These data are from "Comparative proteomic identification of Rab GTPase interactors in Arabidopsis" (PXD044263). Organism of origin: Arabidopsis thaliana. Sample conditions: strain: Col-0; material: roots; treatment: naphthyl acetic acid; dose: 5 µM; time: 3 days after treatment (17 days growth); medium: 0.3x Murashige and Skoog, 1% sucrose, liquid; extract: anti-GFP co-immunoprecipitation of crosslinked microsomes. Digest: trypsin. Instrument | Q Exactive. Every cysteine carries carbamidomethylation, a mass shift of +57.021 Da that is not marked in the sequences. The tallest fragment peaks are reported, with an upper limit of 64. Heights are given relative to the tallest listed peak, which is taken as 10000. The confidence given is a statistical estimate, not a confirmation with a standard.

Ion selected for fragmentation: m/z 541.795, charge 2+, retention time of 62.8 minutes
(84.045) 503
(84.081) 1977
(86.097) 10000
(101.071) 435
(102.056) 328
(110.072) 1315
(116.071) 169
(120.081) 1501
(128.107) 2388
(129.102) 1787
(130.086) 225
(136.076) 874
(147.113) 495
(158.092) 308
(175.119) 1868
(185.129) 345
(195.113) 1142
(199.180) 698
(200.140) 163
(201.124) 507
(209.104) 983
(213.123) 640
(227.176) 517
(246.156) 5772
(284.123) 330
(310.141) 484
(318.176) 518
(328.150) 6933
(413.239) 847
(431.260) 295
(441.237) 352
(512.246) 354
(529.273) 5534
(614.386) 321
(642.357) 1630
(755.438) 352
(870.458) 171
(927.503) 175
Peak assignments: 175.119 -> y1+ +R; 246.156 -> y2+ +A; 529.273 -> y5+ +PAD; 642.357 -> y6+ +I; 755.438 -> y7+ +I; 870.458 -> y8+ +D; 213.123 -> b2+ +(ac)-LG; 328.150 -> b3+ +D; 441.237 -> b4+ +I; 158.092 -> y1-NH3+; 512.246 -> y5-NH3+; 195.113 -> b2-H2O+; 310.141 -> b3-H2O+; 128.107 -> a1+; 185.129 -> a2+; 413.239 -> a4+; 199.180 -> int. II-CO; 227.176 -> int. II; 284.123 -> int. PAD; 86.097 -> imm L/I
Rank 1: (ac)-LGDIIPADAR
Match confidence: 85%
Chemical formula: C47H79N13O16
Share of listed intensity explained: 76%
Bonds covered: 6 of 9
Neutral mass: 1081.575 Da